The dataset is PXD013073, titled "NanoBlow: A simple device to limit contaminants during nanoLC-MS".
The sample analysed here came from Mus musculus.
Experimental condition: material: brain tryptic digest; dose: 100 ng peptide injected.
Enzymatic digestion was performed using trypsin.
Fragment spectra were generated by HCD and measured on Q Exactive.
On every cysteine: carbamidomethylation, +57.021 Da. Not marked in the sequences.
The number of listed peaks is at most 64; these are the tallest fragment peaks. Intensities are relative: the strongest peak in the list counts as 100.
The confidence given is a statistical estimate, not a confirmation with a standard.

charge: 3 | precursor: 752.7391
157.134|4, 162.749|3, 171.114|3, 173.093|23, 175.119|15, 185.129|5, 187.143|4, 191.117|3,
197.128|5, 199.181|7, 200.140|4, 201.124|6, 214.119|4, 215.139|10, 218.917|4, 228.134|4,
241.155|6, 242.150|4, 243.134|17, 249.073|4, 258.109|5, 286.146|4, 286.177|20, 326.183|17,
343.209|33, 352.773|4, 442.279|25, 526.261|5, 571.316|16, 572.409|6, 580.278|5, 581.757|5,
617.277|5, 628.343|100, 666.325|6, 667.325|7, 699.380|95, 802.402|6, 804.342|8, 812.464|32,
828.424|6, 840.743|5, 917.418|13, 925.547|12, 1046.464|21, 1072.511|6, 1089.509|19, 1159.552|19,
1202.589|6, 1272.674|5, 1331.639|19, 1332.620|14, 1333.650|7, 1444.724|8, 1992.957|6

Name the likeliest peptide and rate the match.
TALPTSGSSTGELELLAGEVPAR (secure)

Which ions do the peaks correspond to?
157.134 = int(AL-CO); 173.093 = b(2)+; 175.119 = y(1)+; 185.129 = int(AL); 197.128 = int(VP); 215.139 = int(EL-CO); 242.150 = int(LAG); 243.134 = int(EL); 258.109 = int(AGE); 286.177 = b(3)+; 326.183 = y(3)-NH3+; 343.209 = y(3)+; 442.279 = y(4)+; 571.316 = b(6)+; 628.343 = y(6)+; 699.380 = y(7)+; 802.402 = b(9)+; 812.464 = y(8)+; 925.547 = y(9)+; 1089.509 = b(12)+; 1202.589 = b(13)+; 1331.639 = b(14)+; 1444.724 = b(15)+